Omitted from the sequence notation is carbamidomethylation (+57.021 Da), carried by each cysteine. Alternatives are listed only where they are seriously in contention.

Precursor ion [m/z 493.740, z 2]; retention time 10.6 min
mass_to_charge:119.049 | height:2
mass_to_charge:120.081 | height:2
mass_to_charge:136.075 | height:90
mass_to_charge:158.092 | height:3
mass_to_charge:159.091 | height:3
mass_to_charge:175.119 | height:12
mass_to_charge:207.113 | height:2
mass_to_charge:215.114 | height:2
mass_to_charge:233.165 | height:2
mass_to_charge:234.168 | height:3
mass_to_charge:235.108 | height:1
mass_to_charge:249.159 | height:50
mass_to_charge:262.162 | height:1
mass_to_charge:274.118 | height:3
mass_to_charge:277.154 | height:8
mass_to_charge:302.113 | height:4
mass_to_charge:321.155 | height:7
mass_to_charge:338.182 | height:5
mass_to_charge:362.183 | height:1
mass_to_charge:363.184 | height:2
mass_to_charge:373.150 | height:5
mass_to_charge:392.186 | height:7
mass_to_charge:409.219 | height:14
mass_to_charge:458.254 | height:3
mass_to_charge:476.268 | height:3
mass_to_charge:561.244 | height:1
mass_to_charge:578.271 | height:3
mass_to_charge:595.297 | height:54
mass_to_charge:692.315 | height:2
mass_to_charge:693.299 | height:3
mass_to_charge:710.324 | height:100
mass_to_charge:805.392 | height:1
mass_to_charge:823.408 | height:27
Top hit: YLDWAYR
Probability: 0.99
Close rivals: none found
Formula: C48H63N11O12; Theoretical neutral mass: 985.4658 Da; Share of listed intensity explained: 92%; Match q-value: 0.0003
Peak labels:
mass_to_charge:119.049 | height:2 | ann:none
mass_to_charge:120.081 | height:2 | ann:none
mass_to_charge:136.075 | height:90 | ann:immonium Y
mass_to_charge:158.092 | height:3 | ann:y(1)-17
mass_to_charge:159.091 | height:3 | ann:immonium W
mass_to_charge:175.119 | height:12 | ann:y(1)
mass_to_charge:207.113 | height:2 | ann:int. AY-28
mass_to_charge:215.114 | height:2 | ann:none
mass_to_charge:233.165 | height:2 | ann:none
mass_to_charge:234.168 | height:3 | ann:none
mass_to_charge:235.108 | height:1 | ann:int. AY
mass_to_charge:249.159 | height:50 | ann:a(2)
mass_to_charge:262.162 | height:1 | ann:none
mass_to_charge:274.118 | height:3 | ann:int. DW-28
mass_to_charge:277.154 | height:8 | ann:b(2)
mass_to_charge:302.113 | height:4 | ann:int. DW
mass_to_charge:321.155 | height:7 | ann:y(2)-17
mass_to_charge:338.182 | height:5 | ann:y(2)
mass_to_charge:362.183 | height:1 | ann:none
mass_to_charge:363.184 | height:2 | ann:none
mass_to_charge:373.150 | height:5 | ann:int. DWA
mass_to_charge:392.186 | height:7 | ann:none
mass_to_charge:409.219 | height:14 | ann:y(3)
mass_to_charge:458.254 | height:3 | ann:none
mass_to_charge:476.268 | height:3 | ann:none
mass_to_charge:561.244 | height:1 | ann:none
mass_to_charge:578.271 | height:3 | ann:none
mass_to_charge:595.297 | height:54 | ann:y(4)
mass_to_charge:692.315 | height:2 | ann:y(5)-18
mass_to_charge:693.299 | height:3 | ann:y(5)-17
mass_to_charge:710.324 | height:100 | ann:y(5)
mass_to_charge:805.392 | height:1 | ann:y(6)-18
mass_to_charge:823.408 | height:27 | ann:y(6)

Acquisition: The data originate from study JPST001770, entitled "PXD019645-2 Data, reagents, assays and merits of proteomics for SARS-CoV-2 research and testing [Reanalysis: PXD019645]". The study provides deep-scale proteomes of cell lines used in SARS-CoV-2 research (Calu-3, Caco-2, ACE2-transfected A549 and Vero E6) and follows proteome changes in Vero E6 cells on viral infection. It also builds spectral libraries for DIA and PRM assays of SARS-CoV-2 proteins. Digestion enzyme: trypsin. Spectra were acquired on Orbitrap Fusion Lumos.